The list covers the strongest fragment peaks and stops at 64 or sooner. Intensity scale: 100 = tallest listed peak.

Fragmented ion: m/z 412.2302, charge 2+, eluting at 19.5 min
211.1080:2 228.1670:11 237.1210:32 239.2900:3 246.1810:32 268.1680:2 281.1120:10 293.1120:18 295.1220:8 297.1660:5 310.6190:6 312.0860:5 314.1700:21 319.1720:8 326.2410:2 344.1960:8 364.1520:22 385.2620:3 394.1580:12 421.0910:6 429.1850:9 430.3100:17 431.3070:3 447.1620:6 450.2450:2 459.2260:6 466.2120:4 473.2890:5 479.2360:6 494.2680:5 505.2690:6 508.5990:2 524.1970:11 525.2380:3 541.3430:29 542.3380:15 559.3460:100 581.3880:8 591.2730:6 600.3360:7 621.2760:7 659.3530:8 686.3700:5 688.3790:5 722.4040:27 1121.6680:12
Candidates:
1. TYEAIVK (very likely, 95%)
Modified residues: none; Molecular formula: C38H62N8O12; Theoretical neutral mass: 822.4487 Da; Precursor error: -3.5 ppm; Matched intensity: 60%; Residues the ladder does not order: A4-I5, V6-K7
Ions assigned:
237.12 → a2
246.18 → y2
293.11 → int YE
314.17 → int EAI
364.15 → int YEA
394.16 → b3
430.31 → y4
541.34 → y5-H2O
559.35 → y5
659.35 → b6-H2O
722.40 → y6

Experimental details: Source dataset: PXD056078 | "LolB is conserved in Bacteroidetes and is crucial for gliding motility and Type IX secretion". Material from Flavobacterium johnsoniae was analysed. Protein cleavage by trypsin. Spectra were acquired on timsTOF Pro.